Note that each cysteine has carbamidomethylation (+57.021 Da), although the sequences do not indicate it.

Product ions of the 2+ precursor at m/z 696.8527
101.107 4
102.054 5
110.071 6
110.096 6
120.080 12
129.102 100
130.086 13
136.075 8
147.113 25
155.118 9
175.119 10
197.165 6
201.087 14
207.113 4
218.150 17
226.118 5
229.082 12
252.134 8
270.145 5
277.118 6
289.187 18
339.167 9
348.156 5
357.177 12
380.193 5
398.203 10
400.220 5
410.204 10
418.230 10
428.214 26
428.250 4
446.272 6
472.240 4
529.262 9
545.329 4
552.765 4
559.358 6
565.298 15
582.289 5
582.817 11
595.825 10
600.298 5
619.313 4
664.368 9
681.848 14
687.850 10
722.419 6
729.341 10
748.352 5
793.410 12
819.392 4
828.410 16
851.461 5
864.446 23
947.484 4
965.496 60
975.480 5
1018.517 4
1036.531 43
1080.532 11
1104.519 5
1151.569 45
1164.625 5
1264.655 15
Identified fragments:
y1-H2O	129.102
y9	965.496
y10	1036.531
b4	428.214
y1	147.113
y8	864.446
y3	289.187
y2	218.150
b8	828.410
y5	565.298
a2	201.087
y1-NH3	130.086
imm F	120.080
b2	229.082
y7	793.410
b3	357.177
y11++	582.817
b4-H2O	410.204
p-H2O++	687.850
y4	418.230
b7	729.341
y6	664.368
b5	529.262
b3-H2O	339.167
int. FE	277.118
b6	600.298
int. FEA	348.156
b6-H2O	582.289
b9	975.480
b10	1104.519
y4-H2O	400.220
imm E	102.054
y11	1164.625
y9-H2O	947.484
b10++	552.765
y10-H2O	1018.517
imm K	101.107
Call: [+26.0157]-SDKATAEVFEAAK
Probability: 0.85
Monoisotopic mass: 1391.6933 Da
Error: -1.7 ppm
Residues the ladder does not order: S1-D2

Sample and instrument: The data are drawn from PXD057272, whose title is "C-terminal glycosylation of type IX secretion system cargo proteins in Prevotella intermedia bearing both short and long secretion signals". Sample species: Prevotella intermedia ATCC 25611 = DSM 20706. Sample conditions: strain: ATCC 25611; medium: brain-heart infusion and tryptic soy broth with hemin, vitamin K and cysteine; time: 24 h growth. Cleavage enzyme: trypsin. Analysis was carried out on Orbitrap Fusion Lumos.